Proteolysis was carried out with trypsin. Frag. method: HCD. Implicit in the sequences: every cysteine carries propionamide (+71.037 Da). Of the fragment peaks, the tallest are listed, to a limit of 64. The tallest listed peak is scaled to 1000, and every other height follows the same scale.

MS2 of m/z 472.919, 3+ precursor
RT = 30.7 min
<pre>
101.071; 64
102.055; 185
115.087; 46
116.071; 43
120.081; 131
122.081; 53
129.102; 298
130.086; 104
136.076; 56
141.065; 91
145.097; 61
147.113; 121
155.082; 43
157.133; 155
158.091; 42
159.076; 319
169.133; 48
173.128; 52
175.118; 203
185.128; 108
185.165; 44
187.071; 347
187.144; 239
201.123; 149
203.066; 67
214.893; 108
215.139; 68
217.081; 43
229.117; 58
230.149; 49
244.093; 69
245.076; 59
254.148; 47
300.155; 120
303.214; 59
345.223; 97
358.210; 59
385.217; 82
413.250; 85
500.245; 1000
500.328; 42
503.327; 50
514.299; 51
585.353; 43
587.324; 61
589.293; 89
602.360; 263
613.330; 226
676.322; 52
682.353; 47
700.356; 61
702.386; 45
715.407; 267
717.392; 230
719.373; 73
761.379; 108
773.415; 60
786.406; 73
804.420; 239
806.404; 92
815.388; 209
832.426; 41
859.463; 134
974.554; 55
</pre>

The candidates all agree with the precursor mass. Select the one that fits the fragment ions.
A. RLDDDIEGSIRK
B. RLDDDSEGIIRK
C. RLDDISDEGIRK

Select C (RLDDISDEGIRK). Count the b and y ions that match: 5 for A, 4 for B and 10 for C.

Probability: 0.99
Annotation: 147.113: y1 | 303.214: y2 | 602.360: y5 | 717.392: y6 | 804.420: y7 | 385.217: b3 | 500.245: b4 | 613.330: b5 | 700.356: b6 | 815.388: b7 | 129.102: y1-H2O | 130.086: y1-NH3 | 786.406: y7-H2O | 682.353: b6-H2O | 300.155: internal EGI | 102.055: imm(E)